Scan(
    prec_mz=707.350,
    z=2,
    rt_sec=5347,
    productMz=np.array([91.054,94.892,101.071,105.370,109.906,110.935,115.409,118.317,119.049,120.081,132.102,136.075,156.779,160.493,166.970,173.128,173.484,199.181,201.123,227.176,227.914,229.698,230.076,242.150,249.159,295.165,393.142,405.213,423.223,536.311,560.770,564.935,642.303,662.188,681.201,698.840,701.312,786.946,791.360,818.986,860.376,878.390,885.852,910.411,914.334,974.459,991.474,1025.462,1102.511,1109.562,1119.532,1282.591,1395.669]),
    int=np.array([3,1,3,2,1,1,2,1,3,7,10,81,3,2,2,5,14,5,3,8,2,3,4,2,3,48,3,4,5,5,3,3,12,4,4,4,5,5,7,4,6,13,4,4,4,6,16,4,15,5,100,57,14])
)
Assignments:
mz,ion
132.102,y1
295.165,y2
423.223,y3
536.311,y4
910.411,y8
227.176,b2
791.360,b7
878.390,b8
991.474,b9
1119.532,b10
1282.591,b11
405.213,y3-H2O
860.376,b8-H2O
1102.511,b10-NH3
199.181,a2
698.840,prec-NH3++
173.128,int. SL-CO
201.123,int. SL
230.076,int. ND
242.150,int. LQ
393.142,int. YND
101.071,imm. Q
136.075,imm. Y
Leading candidate: ILYNDGDSLQYI
Estimated probability: 99%
Modified residues: none
Formula: C64H96N14O22
Bond coverage: 7 of 11
Protein: Serine/threonine-protein kinase PLK1 (PLK1, P53350)
Precursor neutral mass: 1412.685 Da

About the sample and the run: Sample species: Homo sapiens. Experimental condition: run type: fraction series; strain: SK-N-MC expressing HLA-A*02:01; material: cells; health: Ewing sarcoma; treatment: untreated; extract: HLA class I peptides (bb7.2 immunoprecipitation); fraction: 5. Data were acquired on peptides that had not been treated with a protease. Acquisition was done on Orbitrap Fusion.